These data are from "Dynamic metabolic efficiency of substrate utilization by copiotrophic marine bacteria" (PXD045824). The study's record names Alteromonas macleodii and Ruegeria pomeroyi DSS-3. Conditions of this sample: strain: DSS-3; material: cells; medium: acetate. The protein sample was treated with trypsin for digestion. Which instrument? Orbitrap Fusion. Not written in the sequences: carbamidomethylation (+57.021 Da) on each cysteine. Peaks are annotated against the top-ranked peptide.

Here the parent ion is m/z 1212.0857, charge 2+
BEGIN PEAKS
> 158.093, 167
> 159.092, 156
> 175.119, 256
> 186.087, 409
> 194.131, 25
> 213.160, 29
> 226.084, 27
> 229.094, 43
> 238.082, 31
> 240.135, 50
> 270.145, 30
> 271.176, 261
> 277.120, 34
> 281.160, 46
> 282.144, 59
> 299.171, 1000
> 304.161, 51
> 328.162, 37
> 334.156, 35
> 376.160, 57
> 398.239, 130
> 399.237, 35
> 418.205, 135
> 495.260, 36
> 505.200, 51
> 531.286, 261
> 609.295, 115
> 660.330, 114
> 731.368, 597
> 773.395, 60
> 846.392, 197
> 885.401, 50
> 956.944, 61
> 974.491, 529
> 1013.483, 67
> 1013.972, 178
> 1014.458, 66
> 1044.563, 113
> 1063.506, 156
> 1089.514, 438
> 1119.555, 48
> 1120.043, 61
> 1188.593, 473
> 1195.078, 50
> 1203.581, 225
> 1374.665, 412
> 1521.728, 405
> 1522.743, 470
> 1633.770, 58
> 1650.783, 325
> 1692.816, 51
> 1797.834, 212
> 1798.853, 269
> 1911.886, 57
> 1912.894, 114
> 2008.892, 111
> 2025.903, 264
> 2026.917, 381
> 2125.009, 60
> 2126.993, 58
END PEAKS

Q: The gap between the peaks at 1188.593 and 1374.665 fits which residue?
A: The step is 186.072; tryptophan (W) has residue mass 186.079 and matches it.

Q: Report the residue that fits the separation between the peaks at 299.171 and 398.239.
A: For a gap of 99.068, the match is valine (V), with residue mass 99.068.

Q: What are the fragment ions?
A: 175.119 is y1 | 304.161 is y2 | 418.205 is y3 | 531.286 is y4 | 660.330 is y5 | 731.368 is y6 | 846.392 is y7 | 974.491 is y8 | 1089.514 is y9 | 1188.593 is y10 | 1374.665 is y11 | 1521.728 is y12 | 1650.783 is y13 | 1797.834 is y14 | 1911.886 is y15 | 2025.903 is y16 | 1013.483 is y16²⁺ | 2125.009 is y17 | 1119.555 is y18²⁺ | 186.087 is b2 | 299.171 is b3 | 398.239 is b4 | 773.395 is b7 | 1692.816 is b14 | 1633.770 is y13-NH3 | 2008.892 is y16-NH3 | 281.160 is b3-H2O | 282.144 is b3-NH3 | 495.260 is b5-NH3 | 609.295 is b6-NH3 | 885.401 is b8-NH3 | 158.093 is a2 | 271.176 is a3 | 1203.581 is prec-NH3²⁺ | 213.160 is internal LV | 229.094 is internal NN | 277.120 is internal FE | 328.162 is internal VNN | 334.156 is internal FW | 376.160 is internal NNF | 505.200 is internal NNFE | 159.092 is immonium W | 1522.743 is y12 13C | 1912.894 is y15 13C | 2026.917 is y16 13C

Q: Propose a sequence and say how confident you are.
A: NALVNNFEFWVDKDAELNER (0.99)

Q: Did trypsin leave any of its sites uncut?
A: It contains 1, located after K13.